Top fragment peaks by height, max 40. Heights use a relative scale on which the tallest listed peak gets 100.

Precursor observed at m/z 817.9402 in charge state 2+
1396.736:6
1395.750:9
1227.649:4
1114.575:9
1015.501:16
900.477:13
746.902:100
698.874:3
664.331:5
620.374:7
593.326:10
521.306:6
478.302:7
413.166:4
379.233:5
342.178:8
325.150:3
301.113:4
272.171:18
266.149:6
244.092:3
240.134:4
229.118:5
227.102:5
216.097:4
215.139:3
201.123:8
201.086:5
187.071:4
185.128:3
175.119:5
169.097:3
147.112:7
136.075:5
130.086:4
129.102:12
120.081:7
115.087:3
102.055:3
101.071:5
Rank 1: AAPPALVN[+0.9840]GLELSEPR (0.99)
Modified residues: deamidation on N8; Precursor mass error: -1.0 ppm; Backbone bonds with an ion: 8 of 15; Source protein: Deformed epidermal autoregulatory factor 1 homolog (DEAF1, O75398); Position in protein: 436-451; Organism: Homo sapiens; Observed mass: 1633.866 Da
Assigned peaks:
  102.055 E immonium
  115.087 a2
  169.097 int(AP)
  175.119 y1
  185.128 int(AL)
  201.123 int(LS)
  227.102 int(EP)
  240.134 b3
  266.149 int(APP)
  272.171 y2
  379.233 int(PPAL)
  478.302 int(PPALV)
  521.306 b6
  593.326 int(PPALVN[+0.9840])
  620.374 b7
  746.902 y14²⁺
  900.477 y8
  1015.501 y9
  1114.575 y10
  1227.649 y11
  1395.750 y13

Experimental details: Taxon: Homo sapiens. Cleavage enzyme: trypsin. Fragmentation mode: HCD.